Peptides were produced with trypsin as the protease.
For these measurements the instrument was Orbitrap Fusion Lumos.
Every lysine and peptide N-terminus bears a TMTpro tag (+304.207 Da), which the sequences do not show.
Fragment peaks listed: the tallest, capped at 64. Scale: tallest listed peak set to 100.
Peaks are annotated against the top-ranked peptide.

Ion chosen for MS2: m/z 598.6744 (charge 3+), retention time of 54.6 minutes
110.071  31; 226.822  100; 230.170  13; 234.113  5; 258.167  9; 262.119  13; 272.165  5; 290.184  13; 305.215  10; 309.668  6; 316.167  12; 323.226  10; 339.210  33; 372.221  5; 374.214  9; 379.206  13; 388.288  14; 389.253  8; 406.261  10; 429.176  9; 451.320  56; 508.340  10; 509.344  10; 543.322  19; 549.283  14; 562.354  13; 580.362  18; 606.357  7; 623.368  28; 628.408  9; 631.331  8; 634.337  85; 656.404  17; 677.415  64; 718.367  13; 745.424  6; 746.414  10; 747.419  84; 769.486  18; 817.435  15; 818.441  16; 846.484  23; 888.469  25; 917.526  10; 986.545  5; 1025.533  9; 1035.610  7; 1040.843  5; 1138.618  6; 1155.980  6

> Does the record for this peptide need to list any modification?
No modification to report.

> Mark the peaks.
718.367 -> y(7) | 817.435 -> y(8) +V | 888.469 -> y(9) +A | 1025.533 -> y(10) +H | 1138.618 -> y(11) +L | 406.261 -> b(1) +T | 543.322 -> b(2) +H | 272.165 -> b(2)^2 | 656.404 -> b(3) +L | 769.486 -> b(4) +L | 628.408 -> a(3) | 110.071 -> H immonium | 305.215 -> intact tag

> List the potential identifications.
THLLHAVGNGIMAR - near certain
Probable co-eluting peptide: AEEIVASNPEK (3+, m/z 599.01): 451.320 -> y(1) | 580.362 -> y(2) | 634.337 -> b(3) | 677.415 -> y(3) | 747.419 -> b(4) | 846.484 -> b(5) | 917.526 -> b(6)